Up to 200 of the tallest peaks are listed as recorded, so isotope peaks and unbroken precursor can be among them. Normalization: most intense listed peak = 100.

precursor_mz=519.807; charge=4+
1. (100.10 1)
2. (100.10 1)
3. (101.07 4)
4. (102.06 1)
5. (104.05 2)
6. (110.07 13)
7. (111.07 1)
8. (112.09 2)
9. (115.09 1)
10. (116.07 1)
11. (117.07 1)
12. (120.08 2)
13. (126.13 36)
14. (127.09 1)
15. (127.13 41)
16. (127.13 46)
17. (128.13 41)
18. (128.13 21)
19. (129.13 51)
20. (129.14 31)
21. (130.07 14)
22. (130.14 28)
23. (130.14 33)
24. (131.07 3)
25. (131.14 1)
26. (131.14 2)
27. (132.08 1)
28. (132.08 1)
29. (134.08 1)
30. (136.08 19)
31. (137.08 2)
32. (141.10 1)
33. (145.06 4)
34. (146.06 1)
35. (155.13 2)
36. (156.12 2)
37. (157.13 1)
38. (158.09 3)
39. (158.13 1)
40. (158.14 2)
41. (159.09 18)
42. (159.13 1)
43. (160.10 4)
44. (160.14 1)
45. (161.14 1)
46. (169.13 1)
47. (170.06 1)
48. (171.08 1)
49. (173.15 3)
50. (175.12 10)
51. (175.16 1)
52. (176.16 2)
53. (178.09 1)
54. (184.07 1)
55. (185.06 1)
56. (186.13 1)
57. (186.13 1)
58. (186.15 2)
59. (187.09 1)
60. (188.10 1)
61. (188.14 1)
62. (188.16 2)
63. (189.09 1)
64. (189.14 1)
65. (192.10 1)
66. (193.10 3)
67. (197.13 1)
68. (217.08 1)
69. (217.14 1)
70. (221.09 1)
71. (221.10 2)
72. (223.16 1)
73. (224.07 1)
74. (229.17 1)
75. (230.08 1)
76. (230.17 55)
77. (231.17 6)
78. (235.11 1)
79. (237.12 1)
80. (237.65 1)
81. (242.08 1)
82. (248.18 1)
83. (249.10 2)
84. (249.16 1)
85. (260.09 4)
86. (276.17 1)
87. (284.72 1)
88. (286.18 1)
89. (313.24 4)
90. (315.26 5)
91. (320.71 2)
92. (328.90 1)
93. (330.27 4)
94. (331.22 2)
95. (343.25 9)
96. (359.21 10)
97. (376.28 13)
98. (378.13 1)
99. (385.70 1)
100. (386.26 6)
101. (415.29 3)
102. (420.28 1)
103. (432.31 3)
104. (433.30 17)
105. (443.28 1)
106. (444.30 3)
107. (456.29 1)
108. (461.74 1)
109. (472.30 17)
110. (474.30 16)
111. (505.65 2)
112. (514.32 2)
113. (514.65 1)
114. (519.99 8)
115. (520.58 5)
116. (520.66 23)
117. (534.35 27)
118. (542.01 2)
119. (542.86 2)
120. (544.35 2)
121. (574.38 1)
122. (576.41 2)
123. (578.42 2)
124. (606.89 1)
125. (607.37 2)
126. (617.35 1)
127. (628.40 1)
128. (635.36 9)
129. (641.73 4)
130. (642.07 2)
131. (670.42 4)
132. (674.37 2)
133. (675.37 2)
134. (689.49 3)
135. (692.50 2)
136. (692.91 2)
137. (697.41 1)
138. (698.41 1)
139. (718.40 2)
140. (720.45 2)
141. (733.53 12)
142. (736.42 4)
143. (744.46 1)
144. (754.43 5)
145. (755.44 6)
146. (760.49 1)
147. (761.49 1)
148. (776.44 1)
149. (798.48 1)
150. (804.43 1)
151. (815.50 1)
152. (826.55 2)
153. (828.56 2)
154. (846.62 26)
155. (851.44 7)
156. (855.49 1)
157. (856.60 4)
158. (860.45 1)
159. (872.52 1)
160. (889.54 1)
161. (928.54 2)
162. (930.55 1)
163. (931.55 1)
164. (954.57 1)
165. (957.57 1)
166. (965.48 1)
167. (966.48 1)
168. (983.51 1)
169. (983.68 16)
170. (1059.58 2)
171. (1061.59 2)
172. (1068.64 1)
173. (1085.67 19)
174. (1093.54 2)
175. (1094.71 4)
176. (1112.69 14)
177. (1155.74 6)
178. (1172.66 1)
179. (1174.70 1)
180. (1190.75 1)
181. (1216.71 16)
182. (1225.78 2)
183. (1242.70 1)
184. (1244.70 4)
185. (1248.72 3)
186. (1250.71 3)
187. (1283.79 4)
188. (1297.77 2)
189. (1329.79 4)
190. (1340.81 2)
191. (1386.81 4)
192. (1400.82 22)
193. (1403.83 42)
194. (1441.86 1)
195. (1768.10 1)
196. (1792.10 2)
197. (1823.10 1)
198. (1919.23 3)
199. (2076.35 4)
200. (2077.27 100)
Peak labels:
  101.07 imm. Q
  102.06 imm. E
  110.07 imm. H
  111.07 imm. H+i
  126.13 reporter
  127.13 reporter
  127.13 reporter
  128.13 reporter
  128.13 reporter
  129.13 reporter
  129.14 reporter
  130.14 reporter
  130.14 reporter
  131.14 reporter
  131.14 reporter
  136.08 imm. Y
  137.08 imm. Y+i
  230.17 intact tag
  231.17 intact tag+i
  331.22 a1
  359.21 b1
  376.28 y1
  444.30 a2
  472.30 b2
  607.37 a3
  617.35 b3-18
  635.36 b3
  718.40 b4-18
  733.53 y2
  736.42 b4
  846.62 y3
  851.44 b5
  965.48 b6
  983.68 y4
  1093.54 b7
  1094.71 y5-17
  1225.78 y6
  1340.81 y7
  1441.86 y8
Plausible peptides:
#1 (+229.16)-ELYTDNQHLK(+229.16)K(+229.16) [very high, 99%]
Calculated mass: 2075.1984 Da
Intensity explained: 49%
Bonds covered: 10 of 10
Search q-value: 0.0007
Species: Homo sapiens
Precursor neutral mass: 2075.199 Da
Order not shown by the fragments: none

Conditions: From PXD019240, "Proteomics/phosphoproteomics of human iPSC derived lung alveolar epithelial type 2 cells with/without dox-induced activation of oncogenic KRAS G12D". Biological source: Homo sapiens. The sample: strain: iPSC line with NKX2-1 GFP and SFTPC tdTomato reporters; material: iPSC-derived alveolar epithelial type 2 cells; genotype: doxycycline-inducible KRAS G12D in AAVS1; extract: whole proteome; tmt mix: doxycycline vs vehicle. Enzymatic digestion was performed using trypsin. Spectra from Q Exactive HF-X. Fragments with a clear isotope pattern were recalculated as singly charged ions.